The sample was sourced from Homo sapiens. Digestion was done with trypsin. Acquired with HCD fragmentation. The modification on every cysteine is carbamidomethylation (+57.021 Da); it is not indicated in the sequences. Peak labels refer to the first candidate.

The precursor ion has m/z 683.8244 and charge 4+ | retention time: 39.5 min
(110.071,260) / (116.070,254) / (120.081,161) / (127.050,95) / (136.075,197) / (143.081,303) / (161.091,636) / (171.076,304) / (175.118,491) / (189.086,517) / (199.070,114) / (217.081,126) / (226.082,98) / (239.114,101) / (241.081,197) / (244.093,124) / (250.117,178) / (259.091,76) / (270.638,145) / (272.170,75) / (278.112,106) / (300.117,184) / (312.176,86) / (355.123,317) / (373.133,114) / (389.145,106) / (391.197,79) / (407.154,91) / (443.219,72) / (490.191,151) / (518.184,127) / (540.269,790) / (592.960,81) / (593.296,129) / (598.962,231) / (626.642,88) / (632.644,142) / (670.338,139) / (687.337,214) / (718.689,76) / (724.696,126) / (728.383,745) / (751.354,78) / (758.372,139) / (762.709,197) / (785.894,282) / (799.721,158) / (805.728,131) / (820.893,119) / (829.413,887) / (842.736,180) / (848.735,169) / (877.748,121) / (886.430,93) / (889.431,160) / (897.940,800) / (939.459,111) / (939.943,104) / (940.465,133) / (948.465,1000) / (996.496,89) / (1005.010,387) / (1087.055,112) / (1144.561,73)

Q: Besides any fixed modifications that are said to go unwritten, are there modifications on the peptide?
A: No modification to report.

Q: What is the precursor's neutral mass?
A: First m/z − 1.00728, then × 4: 2731.268 Da.

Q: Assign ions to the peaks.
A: 175.118 y1, 312.176 y2, 443.219 y3, 540.269 y4, 270.638 y4^2, 687.337 y5, 758.372 y6, 886.430 y7, 728.383 y12^2, 785.894 y13^2, 829.413 y14^2, 897.940 y15^2, 598.962 y15^3, 948.465 y16^2, 632.644 y16^3, 1005.010 y17^2, 670.338 y17^3, 724.696 y18^3, 762.709 y19^3, 805.728 y20^3, 848.735 y21^3, 877.748 y22^3, 189.086 b2, 820.893 y14-17^2, 889.431 y15-17^2, 939.459 y16-18^2, 939.943 y16-17^2, 996.496 y17-17^2, 171.076 b2-18, 300.117 b3-18, 161.091 a2, 199.070 int SE-18, 217.081 int SE, 226.082 int EN-18, 239.114 int TH, 241.081 int EE-18, 244.093 int EN, 250.117 int NY-28, 259.091 int EE, 278.112 int NY, 355.123 int EEN-18, 373.133 int EEN, 389.145 int ENY-18, 391.197 int NYL, 407.154 int ENY, 110.071 H immonium, 120.081 F immonium, 136.075 Y immonium

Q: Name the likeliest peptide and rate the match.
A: TSEENYLTHSDTARIQQAFPMHR
How sure: 99%